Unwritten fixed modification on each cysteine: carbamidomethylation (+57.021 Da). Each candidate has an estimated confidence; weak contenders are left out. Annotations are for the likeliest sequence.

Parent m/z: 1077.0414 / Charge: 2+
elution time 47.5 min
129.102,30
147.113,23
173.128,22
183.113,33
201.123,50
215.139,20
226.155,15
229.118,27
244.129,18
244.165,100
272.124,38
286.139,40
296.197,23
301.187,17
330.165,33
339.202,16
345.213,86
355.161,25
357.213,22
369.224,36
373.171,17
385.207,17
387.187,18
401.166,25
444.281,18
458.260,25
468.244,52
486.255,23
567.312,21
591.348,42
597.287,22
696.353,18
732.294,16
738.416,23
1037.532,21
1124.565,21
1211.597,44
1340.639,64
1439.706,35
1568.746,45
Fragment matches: 244.165 (y2), 345.213 (y3), 1340.639 (y12), 468.244 (b5-H2O), 201.123 (b2), 1568.746 (y14), 1211.597 (y11), 591.348 (y5), 286.139 (internal LDG), 272.124 (internal DGV), 1439.706 (y13), 183.113 (b2-H2O), 330.165 (internal TLD), 129.102 (y1-H2O), 229.118 (internal LD), 458.260 (a5), 401.166 (internal DGVE), 296.197 (b3-H2O), 147.113 (y1), 738.416 (y6), 486.255 (b5), 173.128 (a2), 1124.565 (y10), 1037.532 (y9), 567.312 (b6-H2O), 215.139 (internal TL), 387.187 (internal TLDG), 696.353 (b7-H2O), 444.281 (y4), 385.207 (internal LDGV), 226.155 (y2-H2O)
Assignment: VTLDGVEVESSGNQFFVTPK, confident, 99%
Chemical formula: C96H149N23O33; Theoretical neutral mass: 2152.0688 Da; Mass error: -0.3 ppm; Backbone bonds with an ion: 14 of 19; Observed mass: 2152.068 Da; Residues the ladder does not order: V1-T2, L3-G5, G12-Q14

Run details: Taxonomy: Prevotella intermedia ATCC 25611 = DSM 20706. Conditions of this sample: strain: ATCC 25611; medium: brain-heart infusion and tryptic soy broth with hemin, vitamin K and cysteine; time: 24 h growth. The protease used was trypsin. The instrument used was Orbitrap Fusion Lumos.